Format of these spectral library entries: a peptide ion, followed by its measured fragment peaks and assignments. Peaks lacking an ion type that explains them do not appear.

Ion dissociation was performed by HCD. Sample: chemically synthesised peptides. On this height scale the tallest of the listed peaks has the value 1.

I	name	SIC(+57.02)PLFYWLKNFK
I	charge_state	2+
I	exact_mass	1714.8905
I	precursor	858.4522
Peak m/z	Relative	Annotation
1515.78	0.130	y11
1498.75	0.097	y11-NH3
1355.76	0.692	y10
1146.61	0.159	y8 13C
1145.61	0.117	y8
998.54	0.193	y7
849.44	0.086	precursor-H2O++
835.49	0.104	y6
758.39	1.000	y11++
749.88	0.108	y11-NH3++
678.37	0.445	y10++
536.32	0.098	y4
371.17	0.138	internal IC(+57.02)P
361.15	0.319	b3
201.12	0.157	b2
173.13	0.175	a2
133.04	0.301	imm(C(cam))
Est. probability: 99%

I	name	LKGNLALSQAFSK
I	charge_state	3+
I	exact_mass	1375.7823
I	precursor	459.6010
Peak m/z	Relative	Annotation
851.47	0.046	y8
780.43	0.569	y7
762.42	0.093	y7-H2O
710.46	0.080	b7
667.34	1.000	y6
650.31	0.071	y6-NH3
649.33	0.070	y6-H2O
597.37	0.542	b6
569.38	0.072	a6
563.28	0.216	y5-NH3
562.30	0.071	y5-H2O
526.33	0.430	b5
509.31	0.116	b5-NH3
498.34	0.081	a5
452.25	0.499	y4
413.25	0.229	b4
400.22	0.081	internal ALSQ
396.22	0.114	b4-NH3
381.21	0.346	y3
356.19	0.120	internal GNLA
290.68	0.047	b6-NH3++
287.13	0.266	internal SQA
285.16	0.164	internal GNL
254.67	0.053	b5-H2O++
242.19	0.054	b2
234.14	0.354	y2
228.13	0.043	internal NL
219.11	0.043	internal AF
216.13	0.083	y2-H2O
216.10	0.206	internal SQ
201.12	0.057	internal LS
191.12	0.043	internal AF-CO
185.13	0.045	internal LA
173.13	0.049	internal LS-CO
172.07	0.082	internal GN
157.13	0.068	internal LA-CO
147.11	0.152	y1
130.09	0.066	y1-NH3
129.10	0.395	y1-H2O
120.08	0.142	imm(F)
Est. probability: 99%